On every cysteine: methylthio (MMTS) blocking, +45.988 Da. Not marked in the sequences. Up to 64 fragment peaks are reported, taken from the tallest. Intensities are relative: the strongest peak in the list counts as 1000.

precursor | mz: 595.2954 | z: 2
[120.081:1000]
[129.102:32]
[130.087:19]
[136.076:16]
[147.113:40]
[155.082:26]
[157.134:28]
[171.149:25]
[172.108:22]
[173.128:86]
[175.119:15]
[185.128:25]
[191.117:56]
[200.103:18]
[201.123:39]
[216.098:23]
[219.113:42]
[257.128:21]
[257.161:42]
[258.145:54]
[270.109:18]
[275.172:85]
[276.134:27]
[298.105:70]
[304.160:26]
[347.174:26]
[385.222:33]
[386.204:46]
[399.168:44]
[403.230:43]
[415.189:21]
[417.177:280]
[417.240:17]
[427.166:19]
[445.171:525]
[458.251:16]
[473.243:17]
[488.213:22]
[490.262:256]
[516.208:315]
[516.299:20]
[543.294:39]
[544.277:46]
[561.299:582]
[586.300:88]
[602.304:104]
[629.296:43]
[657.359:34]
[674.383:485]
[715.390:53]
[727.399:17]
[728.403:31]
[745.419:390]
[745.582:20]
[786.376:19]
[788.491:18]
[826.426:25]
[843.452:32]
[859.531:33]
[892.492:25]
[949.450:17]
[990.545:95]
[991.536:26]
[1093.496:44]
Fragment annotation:
120.081 imm. F
129.102 y1-H2O
130.087 y1-NH3
147.113 y1
157.134 int AL-CO
185.128 int AL
191.117 int AF-CO
216.098 int SQ
219.113 int AF
257.161 y2-H2O
258.145 y2-NH3
270.109 a3
275.172 y2
298.105 b3
385.222 y3-H2O
386.204 y3-NH3
403.230 y3
417.177 a4
427.166 b4-H2O
445.171 b4
488.213 a5
490.262 y4
516.208 b5
543.294 y5-H2O
544.277 y5-NH3
561.299 y5
629.296 b6
657.359 y6-NH3
674.383 y6
745.419 y7
892.492 y8
Peptide call: [Gln->pyro-Glu]-QDAFALASQQK
Reliability: 99%
Molecular formula: C52H80N14O18
Calculated monoisotopic mass: 1188.5775 Da
Mass error: -1.1 ppm
Backbone bonds with an ion: 8 of 10
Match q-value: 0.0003
Measured neutral mass: 1188.576 Da

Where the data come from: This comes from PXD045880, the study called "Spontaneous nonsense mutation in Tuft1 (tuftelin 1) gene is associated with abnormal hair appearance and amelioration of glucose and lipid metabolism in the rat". The sample is from Rattus norvegicus. The sample: strain: BXH6 recombinant inbred; material: liver; genotype: wild type. Proteins were digested with trypsin. Acquisition details: instrument Orbitrap Exploris 480, fragmentation HCD.